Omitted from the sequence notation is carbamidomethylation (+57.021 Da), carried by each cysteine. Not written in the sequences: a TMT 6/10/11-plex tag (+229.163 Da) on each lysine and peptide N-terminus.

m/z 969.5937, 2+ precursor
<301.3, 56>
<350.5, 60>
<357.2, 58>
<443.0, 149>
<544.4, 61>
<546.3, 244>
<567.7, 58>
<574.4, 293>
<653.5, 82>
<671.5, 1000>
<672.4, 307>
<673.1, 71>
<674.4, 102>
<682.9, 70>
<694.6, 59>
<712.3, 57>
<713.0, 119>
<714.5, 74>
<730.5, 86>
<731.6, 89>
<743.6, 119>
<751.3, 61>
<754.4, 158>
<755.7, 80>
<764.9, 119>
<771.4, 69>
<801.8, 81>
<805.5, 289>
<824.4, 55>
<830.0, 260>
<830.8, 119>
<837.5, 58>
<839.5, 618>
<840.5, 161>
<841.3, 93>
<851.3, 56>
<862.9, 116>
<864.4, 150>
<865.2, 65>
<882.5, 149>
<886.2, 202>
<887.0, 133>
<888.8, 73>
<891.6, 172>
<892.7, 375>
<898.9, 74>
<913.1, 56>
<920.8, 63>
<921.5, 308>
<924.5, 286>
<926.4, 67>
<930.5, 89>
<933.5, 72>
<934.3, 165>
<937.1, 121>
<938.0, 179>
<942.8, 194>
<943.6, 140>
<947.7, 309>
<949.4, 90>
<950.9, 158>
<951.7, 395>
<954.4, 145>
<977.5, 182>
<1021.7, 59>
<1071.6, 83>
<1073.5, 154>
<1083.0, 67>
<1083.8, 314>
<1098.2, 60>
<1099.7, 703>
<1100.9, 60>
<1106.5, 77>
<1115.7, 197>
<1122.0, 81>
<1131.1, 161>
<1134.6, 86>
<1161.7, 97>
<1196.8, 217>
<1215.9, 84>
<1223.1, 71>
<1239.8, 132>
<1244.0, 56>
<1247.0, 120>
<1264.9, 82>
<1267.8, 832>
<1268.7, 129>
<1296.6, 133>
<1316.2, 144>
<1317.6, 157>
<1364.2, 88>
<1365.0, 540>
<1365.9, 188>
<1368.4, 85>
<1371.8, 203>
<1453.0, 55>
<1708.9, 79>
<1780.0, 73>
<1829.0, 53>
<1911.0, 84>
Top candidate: VNMPAKPAPPTK, confident
Calculated monoisotopic mass: 1937.1741 Da; Mass error: -0.6 ppm; Share of listed intensity explained: 35%; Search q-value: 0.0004; Organism: Homo sapiens; Neutral mass: 1937.173 Da; Order not fixed by the main ion series: N2-M3, P4-K6, P7-P10, T11-K12
Interpreted peaks:
- 671.5: y4 or b4
- 1267.8: y8 or b8
- 1099.7: b6
- 839.5: y6
- 1365.0: y9
- 574.4: y3 or b3
- 805.5: y11^2
- 546.3: a3
- 1196.8: y7 or b7
- 1365.9: y9 isotope
- 840.5: y6 isotope
- 1239.8: a8
- 731.6: b10^2
- 653.5: y4-H2O or b4-H2O
- 714.5: a5
- 1100.9: b6 isotope
- 301.3: a1

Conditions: Sample origin: Homo sapiens. Proteins were proteolysed with trypsin. Instrument = Orbitrap Fusion; fragmentation = CID. MS2 resolution: low (0.5 m/z tolerance).